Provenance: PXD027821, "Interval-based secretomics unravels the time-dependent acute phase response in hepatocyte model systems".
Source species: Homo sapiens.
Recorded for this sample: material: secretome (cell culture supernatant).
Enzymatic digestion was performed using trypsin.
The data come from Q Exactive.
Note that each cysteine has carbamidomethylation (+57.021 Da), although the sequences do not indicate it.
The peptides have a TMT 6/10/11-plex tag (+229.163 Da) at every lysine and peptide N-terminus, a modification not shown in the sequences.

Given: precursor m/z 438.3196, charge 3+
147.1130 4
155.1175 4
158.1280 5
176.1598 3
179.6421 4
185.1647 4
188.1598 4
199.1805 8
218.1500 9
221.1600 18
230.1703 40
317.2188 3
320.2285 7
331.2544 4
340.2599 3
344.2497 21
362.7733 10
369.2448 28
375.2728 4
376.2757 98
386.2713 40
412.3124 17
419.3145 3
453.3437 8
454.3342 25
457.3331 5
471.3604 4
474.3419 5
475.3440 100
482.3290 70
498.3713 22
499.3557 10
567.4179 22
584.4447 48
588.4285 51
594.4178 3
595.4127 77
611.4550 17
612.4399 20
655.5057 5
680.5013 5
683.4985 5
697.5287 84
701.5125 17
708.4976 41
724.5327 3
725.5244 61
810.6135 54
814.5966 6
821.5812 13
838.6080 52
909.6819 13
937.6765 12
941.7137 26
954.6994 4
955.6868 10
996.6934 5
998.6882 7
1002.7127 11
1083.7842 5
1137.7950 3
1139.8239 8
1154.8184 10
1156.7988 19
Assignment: RIILLVK [near certain, 99%]
Modified residues: only the fixed ones | Elemental formula: C57[13C]8H119N13[15N]2O12 | Mass error: -0.2 ppm | Explained intensity: 71% | Bond coverage: 6 of 6 | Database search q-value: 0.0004 | Protein: 6-phosphogluconate dehydrogenase, decarboxylating (PGD, P52209) | Location: 70-76 | Organism: Homo sapiens | Measured neutral mass: 1311.937 Da | Residues whose order the peaks leave open: none
Fragment matches:
147.1130 4 unknown
155.1175 4 unknown
158.1280 5 unknown
176.1598 3 unknown
179.6421 4 unknown
185.1647 4 unknown
188.1598 4 unknown
199.1805 8 unknown
218.1500 9 unknown
221.1600 18 unknown
230.1703 40 intact tag
317.2188 3 unknown
320.2285 7 unknown
331.2544 4 unknown
340.2599 3 internal-IIL
344.2497 21 unknown
362.7733 10 unknown
369.2448 28 unknown
375.2728 4 unknown
376.2757 98 y1
386.2713 40 b1
412.3124 17 unknown
419.3145 3 unknown
453.3437 8 internal-IILL
454.3342 25 unknown
457.3331 5 y2-H2O
471.3604 4 a2
474.3419 5 unknown
475.3440 100 y2
482.3290 70 b2-NH3
498.3713 22 unknown
499.3557 10 b2
567.4179 22 unknown
584.4447 48 a3
588.4285 51 y3
594.4178 3 unknown
595.4127 77 b3-NH3
611.4550 17 unknown
612.4399 20 b3
655.5057 5 unknown
680.5013 5 unknown
683.4985 5 y4-H2O
697.5287 84 a4
701.5125 17 y4
708.4976 41 b4-NH3
724.5327 3 unknown
725.5244 61 b4
810.6135 54 a5
814.5966 6 y5
821.5812 13 b5-NH3
838.6080 52 b5
909.6819 13 a6
937.6765 12 b6
941.7137 26 unknown
954.6994 4 unknown
955.6868 10 unknown
996.6934 5 unknown
998.6882 7 unknown
1002.7127 11 unknown
1083.7842 5 unknown
1137.7950 3 unknown
1139.8239 8 unknown
1154.8184 10 unknown
1156.7988 19 unknown